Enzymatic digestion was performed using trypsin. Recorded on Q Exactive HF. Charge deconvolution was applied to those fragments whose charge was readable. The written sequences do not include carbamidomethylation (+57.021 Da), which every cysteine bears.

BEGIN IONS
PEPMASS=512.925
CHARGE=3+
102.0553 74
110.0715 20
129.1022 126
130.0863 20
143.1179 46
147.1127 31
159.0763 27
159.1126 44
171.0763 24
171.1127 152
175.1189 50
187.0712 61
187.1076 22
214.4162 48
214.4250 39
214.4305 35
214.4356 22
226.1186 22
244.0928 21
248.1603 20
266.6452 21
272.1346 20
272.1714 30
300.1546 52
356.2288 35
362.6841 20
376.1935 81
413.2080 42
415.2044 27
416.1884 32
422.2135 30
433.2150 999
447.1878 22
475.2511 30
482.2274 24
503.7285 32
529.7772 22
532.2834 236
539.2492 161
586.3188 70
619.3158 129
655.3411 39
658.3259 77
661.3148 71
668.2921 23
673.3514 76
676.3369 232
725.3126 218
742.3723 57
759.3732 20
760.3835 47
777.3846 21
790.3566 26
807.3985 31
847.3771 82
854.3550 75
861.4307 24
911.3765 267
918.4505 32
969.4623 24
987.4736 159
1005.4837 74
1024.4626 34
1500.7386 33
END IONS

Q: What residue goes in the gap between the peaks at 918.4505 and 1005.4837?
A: Spacing 87.0332 -> serine (S), residue mass 87.0320.

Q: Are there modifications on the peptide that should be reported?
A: No modification to report.

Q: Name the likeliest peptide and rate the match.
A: {"KVQTESSTGSVGSNR": "secure, 99%"}

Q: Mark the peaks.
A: {"102.0553": "E immonium", "159.0763": "int. TG", "159.1126": "int. SV-28", "175.1189": "y1", "187.1076": "int. SV", "266.6452": "y5^2", "272.1346": "y2-17", "356.2288": "b3", "376.1935": "y3", "415.2044": "y4-18", "416.1884": "y4-17", "422.2135": "b8-18^2", "433.2150": "y4", "532.2834": "y5", "586.3188": "b5", "619.3158": "y6", "655.3411": "b6-18", "658.3259": "y7-18", "673.3514": "b6", "676.3369": "y7", "742.3723": "b7-18", "759.3732": "y8-18", "760.3835": "b7", "777.3846": "y8", "861.4307": "b8", "918.4505": "b9", "987.4736": "b10-18", "1005.4837": "b10"}

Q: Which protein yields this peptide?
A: Protein pelota homolog (PELO, Q9BRX2), residues 46 to 60.

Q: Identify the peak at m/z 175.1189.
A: Peak m/z 175.1189 -> y1: the last residue (R), charge 1+.

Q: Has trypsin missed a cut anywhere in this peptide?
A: Missed cleavages: 1; C-terminal to K1.